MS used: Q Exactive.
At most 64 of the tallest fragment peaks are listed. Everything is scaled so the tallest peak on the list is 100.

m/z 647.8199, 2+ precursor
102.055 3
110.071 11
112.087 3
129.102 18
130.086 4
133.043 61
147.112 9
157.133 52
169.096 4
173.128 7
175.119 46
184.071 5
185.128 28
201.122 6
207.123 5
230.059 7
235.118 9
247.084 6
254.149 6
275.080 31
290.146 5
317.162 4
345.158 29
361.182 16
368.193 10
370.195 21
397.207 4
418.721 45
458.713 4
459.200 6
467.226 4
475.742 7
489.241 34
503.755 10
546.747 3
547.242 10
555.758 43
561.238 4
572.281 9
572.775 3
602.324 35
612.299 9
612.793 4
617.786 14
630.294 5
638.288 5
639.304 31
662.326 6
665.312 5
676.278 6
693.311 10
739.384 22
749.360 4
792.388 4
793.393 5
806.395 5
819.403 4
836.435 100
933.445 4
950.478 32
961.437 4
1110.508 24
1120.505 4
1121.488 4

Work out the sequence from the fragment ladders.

Precursor neutral mass is 1293.625 Da (m/z 647.8199, charge state 2+).

y series, read from the C-terminus, beginning at water plus a proton (19.018):
y1 175.119: +156.101 = R
y2 290.146: +115.027 = D
y3 361.182: +71.036 = A
y4 489.241: +128.059 = Q
y5 602.324: +113.083 = L/I
y6 739.384: +137.060 = H
y7 836.435: +97.051 = P
y8 950.478: +114.043 = N
y9 1110.508: +160.030 = C(+57.02)
Mass difference, last y ion to MH+: 184.12 = a gap that may be A + L/I (this step gives no order)

b ladder as read from the N-terminus, with a proton (1.007) as the base:
b2 185.128: +184.121 = a gap that may be A + L/I (this step gives no order)
b3 345.158: +160.030 = C(+57.02)
b4 459.200: +114.042 = N
b6 693.311: +234.111 = a gap that may be A + Y, or F + S, or H + P (this step gives no order)
b7 806.395: +113.084 = L/I

Reading, N- to C-terminus: [gap 184.121]C[Carbamidomethyl]NPHLQADR (unresolved stretches are given as masses). Each L may be isoleucine.

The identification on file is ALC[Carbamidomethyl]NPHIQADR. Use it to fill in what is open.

184.121 = AL (calculated 184.121)
The peptide's calculated mass is 1293.625 Da.

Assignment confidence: 99%
Explained peaks:
- 175.12: y1
- 290.15: y2
- 361.18: y3
- 489.24: y4
- 602.32: y5
- 739.38: y6
- 370.20: y6 2+
- 836.44: y7
- 418.72: y7 2+
- 950.48: y8
- 475.74: y8 2+
- 1110.51: y9
- 555.76: y9 2+
- 612.30: y10 2+
- 185.13: b2
- 345.16: b3
- 459.20: b4
- 693.31: b6
- 806.40: b7
- 819.40: y7-NH3
- 933.45: y8-NH3
- 467.23: y8-NH3 2+
- 546.75: y9-H2O 2+
- 547.24: y9-NH3 2+
- 157.13: a2
- 317.16: a3
- 665.31: a6
- 639.30: parent-NH3 2+
- 207.12: PH-CO internal
- 235.12: PH internal
- 247.08: C[Carbamidomethyl]N-CO internal
- 275.08: C[Carbamidomethyl]N internal
- 662.33: PHIQAD internal
- 110.07: imm H
- 112.09: imm R-NH3
- 133.04: imm C(cam)
- 612.79: y10 2+ isotope